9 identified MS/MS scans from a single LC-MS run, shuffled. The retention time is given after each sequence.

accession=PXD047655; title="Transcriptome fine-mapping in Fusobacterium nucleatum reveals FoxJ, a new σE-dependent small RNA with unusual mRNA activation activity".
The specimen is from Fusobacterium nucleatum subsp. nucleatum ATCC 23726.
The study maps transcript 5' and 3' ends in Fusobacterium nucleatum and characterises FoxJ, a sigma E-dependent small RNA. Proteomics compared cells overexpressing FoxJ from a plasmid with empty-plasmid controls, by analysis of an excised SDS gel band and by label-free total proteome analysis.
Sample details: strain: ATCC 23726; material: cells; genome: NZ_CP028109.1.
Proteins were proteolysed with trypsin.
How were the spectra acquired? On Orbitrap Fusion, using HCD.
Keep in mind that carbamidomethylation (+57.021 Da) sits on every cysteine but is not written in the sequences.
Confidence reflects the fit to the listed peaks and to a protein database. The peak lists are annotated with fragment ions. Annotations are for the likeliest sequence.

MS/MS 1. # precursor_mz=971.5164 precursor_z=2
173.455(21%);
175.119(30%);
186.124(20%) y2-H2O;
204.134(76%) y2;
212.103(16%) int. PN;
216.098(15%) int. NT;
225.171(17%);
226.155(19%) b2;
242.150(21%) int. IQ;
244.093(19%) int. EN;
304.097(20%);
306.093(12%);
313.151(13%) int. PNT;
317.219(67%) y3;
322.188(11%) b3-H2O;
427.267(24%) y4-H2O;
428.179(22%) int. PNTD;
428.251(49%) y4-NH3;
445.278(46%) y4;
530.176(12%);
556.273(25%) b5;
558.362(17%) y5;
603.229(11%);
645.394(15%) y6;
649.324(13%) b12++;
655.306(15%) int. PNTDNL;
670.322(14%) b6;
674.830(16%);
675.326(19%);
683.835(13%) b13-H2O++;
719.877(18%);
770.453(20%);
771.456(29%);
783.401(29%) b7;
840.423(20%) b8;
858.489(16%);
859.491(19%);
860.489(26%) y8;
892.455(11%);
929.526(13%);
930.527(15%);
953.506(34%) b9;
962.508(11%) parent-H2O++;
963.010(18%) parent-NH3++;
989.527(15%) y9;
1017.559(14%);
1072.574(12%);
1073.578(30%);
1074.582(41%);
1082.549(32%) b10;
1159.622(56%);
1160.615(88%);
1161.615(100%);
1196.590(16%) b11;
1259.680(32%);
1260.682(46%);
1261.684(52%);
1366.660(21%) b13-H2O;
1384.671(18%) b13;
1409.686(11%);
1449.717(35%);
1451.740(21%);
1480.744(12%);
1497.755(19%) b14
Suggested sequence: KPNTDNLGLENTSIQLGK
Confidence: very strong, 99%
Also possible: -
RT: 72.2 min

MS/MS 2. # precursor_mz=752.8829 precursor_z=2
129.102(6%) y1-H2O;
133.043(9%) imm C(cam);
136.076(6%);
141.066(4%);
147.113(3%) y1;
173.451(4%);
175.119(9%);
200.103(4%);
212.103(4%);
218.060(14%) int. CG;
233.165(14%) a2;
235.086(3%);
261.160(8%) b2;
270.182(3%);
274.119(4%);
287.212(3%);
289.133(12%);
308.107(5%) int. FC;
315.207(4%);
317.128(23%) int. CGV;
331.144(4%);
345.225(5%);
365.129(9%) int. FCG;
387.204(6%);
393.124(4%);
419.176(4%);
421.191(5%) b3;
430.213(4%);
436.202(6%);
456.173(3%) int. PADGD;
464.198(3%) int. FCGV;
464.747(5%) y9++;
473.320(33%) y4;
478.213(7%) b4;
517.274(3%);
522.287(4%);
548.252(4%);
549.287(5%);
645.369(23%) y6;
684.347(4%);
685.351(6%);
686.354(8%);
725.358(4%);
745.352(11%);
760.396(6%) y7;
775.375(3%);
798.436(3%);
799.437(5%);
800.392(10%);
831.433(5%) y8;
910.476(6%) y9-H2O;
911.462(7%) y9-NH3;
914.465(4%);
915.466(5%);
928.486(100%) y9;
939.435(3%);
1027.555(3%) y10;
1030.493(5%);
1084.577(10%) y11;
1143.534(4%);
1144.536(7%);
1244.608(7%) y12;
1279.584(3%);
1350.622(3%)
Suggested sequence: LFCGVPADGDLRGK
Confidence: very strong, 99%
Also possible: -
RT: 66.1 min

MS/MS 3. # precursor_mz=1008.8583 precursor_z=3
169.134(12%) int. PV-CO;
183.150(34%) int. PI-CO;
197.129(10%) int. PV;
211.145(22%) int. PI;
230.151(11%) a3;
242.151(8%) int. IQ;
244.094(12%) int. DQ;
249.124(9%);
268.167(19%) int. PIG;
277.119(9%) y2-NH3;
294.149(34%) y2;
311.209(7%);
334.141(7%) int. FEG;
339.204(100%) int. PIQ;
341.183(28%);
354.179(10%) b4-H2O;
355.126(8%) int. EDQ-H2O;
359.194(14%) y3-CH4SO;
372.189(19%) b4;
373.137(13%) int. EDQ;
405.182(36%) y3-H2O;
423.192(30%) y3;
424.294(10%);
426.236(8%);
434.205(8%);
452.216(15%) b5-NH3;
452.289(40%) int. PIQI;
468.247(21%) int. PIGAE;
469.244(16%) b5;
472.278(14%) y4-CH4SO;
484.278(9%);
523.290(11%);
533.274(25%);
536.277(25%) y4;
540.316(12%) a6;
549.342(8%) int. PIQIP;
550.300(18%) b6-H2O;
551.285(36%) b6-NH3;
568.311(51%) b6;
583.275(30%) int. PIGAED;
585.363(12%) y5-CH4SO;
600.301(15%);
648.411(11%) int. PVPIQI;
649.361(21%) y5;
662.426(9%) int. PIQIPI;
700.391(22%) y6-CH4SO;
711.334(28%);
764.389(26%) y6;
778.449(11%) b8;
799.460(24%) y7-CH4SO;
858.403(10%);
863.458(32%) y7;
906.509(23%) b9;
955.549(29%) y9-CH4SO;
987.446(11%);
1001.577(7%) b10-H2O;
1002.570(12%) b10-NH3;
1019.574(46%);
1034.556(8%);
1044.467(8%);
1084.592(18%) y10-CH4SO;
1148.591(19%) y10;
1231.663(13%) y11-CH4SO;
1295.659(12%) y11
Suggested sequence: LGSNPVPIQIPIGAEDQFEGVVDLIEM[Oxidation]K
Confidence: very strong, 99%
Also possible: -
RT: 132.0 min

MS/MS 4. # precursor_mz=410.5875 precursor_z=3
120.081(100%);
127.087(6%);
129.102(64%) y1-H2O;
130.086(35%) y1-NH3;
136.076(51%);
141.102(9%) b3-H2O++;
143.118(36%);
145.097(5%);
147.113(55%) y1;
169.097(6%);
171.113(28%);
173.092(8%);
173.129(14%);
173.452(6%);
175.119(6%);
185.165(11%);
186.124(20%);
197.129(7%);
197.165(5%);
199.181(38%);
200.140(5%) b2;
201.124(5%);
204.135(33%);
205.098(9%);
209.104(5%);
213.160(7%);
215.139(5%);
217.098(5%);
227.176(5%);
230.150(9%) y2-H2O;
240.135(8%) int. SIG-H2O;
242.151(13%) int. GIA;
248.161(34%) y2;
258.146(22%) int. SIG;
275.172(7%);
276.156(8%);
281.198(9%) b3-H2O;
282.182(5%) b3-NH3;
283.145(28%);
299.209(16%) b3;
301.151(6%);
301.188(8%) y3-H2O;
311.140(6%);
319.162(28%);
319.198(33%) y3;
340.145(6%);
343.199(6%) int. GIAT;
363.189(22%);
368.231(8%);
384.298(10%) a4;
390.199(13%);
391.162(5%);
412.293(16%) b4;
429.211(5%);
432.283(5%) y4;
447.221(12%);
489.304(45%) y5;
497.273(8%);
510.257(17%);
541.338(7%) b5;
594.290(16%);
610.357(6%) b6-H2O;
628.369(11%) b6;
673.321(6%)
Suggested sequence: KAVIESIGIATK
Confidence: very strong, 99%
Also possible: -
RT: 63.0 min

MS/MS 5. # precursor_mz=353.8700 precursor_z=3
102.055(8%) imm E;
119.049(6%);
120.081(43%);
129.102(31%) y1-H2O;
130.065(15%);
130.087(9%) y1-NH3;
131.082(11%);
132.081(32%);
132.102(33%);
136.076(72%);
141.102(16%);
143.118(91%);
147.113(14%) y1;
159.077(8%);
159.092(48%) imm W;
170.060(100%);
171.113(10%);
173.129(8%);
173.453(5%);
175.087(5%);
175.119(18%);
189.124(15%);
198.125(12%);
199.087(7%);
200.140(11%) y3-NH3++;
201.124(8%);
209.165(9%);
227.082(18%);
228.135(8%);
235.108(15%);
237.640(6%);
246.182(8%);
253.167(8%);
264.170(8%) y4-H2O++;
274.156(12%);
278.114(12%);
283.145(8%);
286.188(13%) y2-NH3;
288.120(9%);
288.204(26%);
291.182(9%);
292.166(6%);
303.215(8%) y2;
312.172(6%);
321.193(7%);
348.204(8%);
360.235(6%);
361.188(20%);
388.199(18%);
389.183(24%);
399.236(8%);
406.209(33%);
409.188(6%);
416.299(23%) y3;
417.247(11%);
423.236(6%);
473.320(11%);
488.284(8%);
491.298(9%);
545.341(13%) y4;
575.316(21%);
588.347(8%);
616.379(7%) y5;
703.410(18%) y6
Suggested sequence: WGISAEIRK
Confidence: very strong, 99%
Also possible: -
RT: 63.6 min

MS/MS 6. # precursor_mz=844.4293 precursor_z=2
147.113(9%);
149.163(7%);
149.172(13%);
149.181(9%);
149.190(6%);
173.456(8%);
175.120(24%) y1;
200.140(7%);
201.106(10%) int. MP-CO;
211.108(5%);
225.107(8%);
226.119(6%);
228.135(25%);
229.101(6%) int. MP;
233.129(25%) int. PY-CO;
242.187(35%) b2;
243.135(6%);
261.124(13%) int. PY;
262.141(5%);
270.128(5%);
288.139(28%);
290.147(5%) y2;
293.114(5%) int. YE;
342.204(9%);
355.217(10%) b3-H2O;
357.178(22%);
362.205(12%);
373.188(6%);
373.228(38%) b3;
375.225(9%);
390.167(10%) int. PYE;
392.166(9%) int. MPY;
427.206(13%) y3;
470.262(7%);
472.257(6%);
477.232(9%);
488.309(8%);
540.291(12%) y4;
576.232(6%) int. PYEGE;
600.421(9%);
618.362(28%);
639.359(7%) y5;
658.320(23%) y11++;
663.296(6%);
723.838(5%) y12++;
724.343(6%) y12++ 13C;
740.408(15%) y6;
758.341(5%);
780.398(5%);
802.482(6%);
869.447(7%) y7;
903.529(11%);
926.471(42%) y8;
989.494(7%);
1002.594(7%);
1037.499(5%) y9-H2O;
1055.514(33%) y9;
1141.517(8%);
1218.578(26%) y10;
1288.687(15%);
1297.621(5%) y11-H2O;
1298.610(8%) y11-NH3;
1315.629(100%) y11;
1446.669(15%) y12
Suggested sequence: LKMPYEGETVIHDR
Confidence: very strong, 99%
Also possible: -
RT: 65.1 min

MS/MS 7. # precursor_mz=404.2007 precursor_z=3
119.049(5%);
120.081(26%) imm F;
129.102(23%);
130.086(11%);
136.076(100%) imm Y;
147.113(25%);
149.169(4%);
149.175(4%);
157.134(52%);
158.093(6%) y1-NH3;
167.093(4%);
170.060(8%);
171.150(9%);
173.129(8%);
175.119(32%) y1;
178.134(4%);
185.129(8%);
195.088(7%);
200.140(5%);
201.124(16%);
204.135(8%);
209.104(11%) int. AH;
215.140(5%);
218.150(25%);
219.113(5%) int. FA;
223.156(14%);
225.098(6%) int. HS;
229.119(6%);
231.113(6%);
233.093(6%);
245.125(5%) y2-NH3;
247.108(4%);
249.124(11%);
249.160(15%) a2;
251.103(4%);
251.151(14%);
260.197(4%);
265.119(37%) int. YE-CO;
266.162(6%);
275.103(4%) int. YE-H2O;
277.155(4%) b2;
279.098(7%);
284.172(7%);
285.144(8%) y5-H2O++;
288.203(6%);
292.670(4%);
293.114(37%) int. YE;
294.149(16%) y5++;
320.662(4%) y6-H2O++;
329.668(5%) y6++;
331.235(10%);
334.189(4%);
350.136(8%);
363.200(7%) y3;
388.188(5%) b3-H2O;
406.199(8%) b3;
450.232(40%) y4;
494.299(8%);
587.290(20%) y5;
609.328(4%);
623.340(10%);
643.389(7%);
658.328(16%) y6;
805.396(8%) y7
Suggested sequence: LYEFAHSTSR
Confidence: very strong, 99%
Also possible: -
RT: 49.2 min

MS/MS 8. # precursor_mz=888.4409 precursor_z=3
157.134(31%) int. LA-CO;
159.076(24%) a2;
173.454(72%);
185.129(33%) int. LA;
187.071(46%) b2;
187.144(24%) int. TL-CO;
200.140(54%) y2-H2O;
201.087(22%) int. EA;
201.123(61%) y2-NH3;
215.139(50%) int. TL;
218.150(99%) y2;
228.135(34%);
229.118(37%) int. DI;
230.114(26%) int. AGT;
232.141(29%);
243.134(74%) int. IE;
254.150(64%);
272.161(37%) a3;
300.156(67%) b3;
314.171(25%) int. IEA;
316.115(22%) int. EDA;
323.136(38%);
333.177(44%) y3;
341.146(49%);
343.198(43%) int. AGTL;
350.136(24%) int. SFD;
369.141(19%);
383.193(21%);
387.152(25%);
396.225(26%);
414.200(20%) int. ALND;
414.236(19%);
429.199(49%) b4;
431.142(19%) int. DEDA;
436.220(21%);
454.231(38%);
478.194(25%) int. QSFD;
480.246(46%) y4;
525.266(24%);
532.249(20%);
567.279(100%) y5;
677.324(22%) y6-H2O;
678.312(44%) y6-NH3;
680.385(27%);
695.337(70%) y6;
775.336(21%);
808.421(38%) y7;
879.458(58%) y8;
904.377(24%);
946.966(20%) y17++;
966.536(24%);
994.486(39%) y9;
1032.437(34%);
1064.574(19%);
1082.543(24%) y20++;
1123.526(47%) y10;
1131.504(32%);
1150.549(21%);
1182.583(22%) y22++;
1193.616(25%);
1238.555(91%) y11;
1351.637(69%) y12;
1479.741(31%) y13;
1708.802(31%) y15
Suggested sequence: ADIEAGTLALNDKIDEDAIQSFDAK
Confidence: very strong, 99%
Also possible: -
Apparently also in the isolation window: GGLSEAQHGIAELGTIVQEQDNADGR [z=3] - 228.135 (b3), 232.141 (y2), 532.249 (y5), 775.336 (y7), 904.377 (y8), 1032.437 (y9), 1131.504 (y10), 1150.549 (b12)
RT: 101.4 min

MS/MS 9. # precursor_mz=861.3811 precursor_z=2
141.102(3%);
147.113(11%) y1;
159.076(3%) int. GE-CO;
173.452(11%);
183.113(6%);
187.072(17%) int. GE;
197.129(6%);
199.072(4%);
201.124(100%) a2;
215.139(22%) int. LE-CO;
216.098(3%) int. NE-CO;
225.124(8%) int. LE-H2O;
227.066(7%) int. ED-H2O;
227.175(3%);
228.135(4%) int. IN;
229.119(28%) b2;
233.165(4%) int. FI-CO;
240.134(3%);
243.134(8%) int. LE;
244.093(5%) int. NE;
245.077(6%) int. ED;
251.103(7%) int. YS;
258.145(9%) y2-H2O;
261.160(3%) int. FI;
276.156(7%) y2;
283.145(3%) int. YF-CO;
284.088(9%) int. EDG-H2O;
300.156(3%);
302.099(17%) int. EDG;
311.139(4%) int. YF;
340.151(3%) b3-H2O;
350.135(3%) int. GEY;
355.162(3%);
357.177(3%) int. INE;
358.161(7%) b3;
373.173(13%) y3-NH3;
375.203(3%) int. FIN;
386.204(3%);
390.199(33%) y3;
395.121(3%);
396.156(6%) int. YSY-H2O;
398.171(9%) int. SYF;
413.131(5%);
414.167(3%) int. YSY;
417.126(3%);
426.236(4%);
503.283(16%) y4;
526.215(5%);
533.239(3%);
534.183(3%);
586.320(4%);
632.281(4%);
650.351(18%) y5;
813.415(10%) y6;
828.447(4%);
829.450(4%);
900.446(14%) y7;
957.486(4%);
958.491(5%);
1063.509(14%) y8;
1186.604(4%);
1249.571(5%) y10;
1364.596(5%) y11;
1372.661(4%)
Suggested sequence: DLEDGEYSYFINEK
Confidence: very strong, 99%
Also possible: -
RT: 91.5 min